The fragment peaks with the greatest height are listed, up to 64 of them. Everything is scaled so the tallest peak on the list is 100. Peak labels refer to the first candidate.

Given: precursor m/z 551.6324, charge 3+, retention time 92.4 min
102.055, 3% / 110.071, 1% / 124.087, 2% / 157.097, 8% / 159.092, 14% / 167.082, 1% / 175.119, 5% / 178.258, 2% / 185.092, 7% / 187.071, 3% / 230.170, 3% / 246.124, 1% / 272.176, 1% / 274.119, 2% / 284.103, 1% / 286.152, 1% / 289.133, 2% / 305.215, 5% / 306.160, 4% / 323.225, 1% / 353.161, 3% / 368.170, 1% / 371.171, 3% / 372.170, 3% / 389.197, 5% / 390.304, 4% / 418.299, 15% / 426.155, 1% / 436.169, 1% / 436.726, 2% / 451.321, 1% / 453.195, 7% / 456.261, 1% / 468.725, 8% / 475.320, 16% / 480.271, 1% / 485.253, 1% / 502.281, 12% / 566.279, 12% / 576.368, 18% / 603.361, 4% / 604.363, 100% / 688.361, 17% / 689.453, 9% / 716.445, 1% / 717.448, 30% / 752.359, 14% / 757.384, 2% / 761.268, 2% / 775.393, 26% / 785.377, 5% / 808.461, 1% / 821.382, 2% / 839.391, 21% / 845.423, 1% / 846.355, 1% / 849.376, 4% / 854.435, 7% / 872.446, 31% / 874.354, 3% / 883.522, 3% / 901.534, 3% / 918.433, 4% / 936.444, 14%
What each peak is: 175.119 (y1 +R) | 306.160 (y2 +M) | 453.195 (y3 +M[Oxidation]) | 566.279 (y4 +I) | 752.359 (y5 +W) | 839.391 (y6 +S) | 936.444 (y7 +P) | 468.725 (y7(2+)) | 418.299 (b1 +[TMTpro]-L) | 475.320 (b2 +G) | 604.363 (b3 +E) | 717.448 (b4 +L) | 901.534 (b6 +PS) | 289.133 (y2-NH3) | 389.197 (y3-CH4SO) | 436.169 (y3-NH3) | 502.281 (y4-CH4SO) | 688.361 (y5-CH4SO) | 368.170 (y5-NH3(2+)) | 775.393 (y6-CH4SO) | 821.382 (y6-H2O) | 872.446 (y7-CH4SO) | 918.433 (y7-H2O) | 436.726 (y7-CH4SO(2+)) | 883.522 (b6-H2O) | 390.304 (a1) | 576.368 (a3) | 689.453 (a4) | 157.097 (internal PS-CO) | 167.082 (internal PS-H2O) | 185.092 (internal PS) | 187.071 (internal GE) | 246.124 (internal SW-CO) | 274.119 (internal SW) | 353.161 (internal PSW-H2O) | 371.171 (internal PSW) | 102.055 (E immonium) | 159.092 (W immonium) | 305.215 (tag ion)
Rank 1: [TMTpro]-LGELPSWIM[Oxidation]MR
Conf.: 98%
Runners-up: none
PTMs: a TMTpro tag on the N-terminus and oxidation on M9; Elemental formula: C68[13C]7H122N16[15N]2O19S2; Calculated monoisotopic mass: 1651.8751 Da; Precursor mass error: +0.2 ppm; Explained intensity: 89%; Source protein: ATP synthase F(0) complex subunit f, mitochondrial (Atp5mf, P56135); Position in protein: 17-27; Organism: Mus musculus; Measured neutral mass: 1651.875 Da; Residues whose order the peaks leave open: none

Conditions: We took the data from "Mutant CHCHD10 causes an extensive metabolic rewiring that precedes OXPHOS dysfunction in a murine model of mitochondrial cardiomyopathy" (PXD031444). The sample analysed here came from Mus musculus. Experimental condition: material: heart. Proteins were proteolysed with trypsin. How were the spectra acquired? On Orbitrap Fusion Lumos, using HCD.